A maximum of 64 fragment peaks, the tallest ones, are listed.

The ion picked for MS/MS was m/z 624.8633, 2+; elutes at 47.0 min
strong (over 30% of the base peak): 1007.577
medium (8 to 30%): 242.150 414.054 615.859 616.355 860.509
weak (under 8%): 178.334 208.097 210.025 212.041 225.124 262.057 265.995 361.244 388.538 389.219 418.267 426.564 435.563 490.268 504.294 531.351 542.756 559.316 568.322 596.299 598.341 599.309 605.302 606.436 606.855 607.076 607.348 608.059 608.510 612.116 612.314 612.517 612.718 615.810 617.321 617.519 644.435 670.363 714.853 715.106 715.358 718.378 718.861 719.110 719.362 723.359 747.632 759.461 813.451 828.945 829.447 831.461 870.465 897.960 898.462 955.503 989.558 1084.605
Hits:
1. LQFTDILGTIK	99%
Mods: none
Molecular formula: C58H97N13O17
Matched intensity: 63%
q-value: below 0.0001
Precursor neutral mass: 1247.712 Da
Residues whose order the peaks leave open: T9-K11
Explained peaks: 225.124 = b2-17, 242.150 = b2, 361.244 = y3, 389.219 = b3, 418.267 = y4, 490.268 = b4, 504.294 = y9^2, 531.351 = y5, 559.316 = y10-18^2, 568.322 = y10^2, 615.859 = parent-18^2, 616.355 = parent-17^2, 644.435 = y6, 718.378 = b6, 759.461 = y7, 813.451 = b7-18, 831.461 = b7, 860.509 = y8, 1007.577 = y9, 1084.605 = b10-18

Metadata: organism=Staphylococcus aureus. Recorded for this sample: strain: USA300 JE2; material: cells; medium: tryptic soy agar with 100 mM MgCl2; time: 24 h growth; extract: streptavidin enrichment of probe-labelled proteins. The enzyme used for digestion was trypsin. Fragmentation: CID; instrument: LTQ Orbitrap.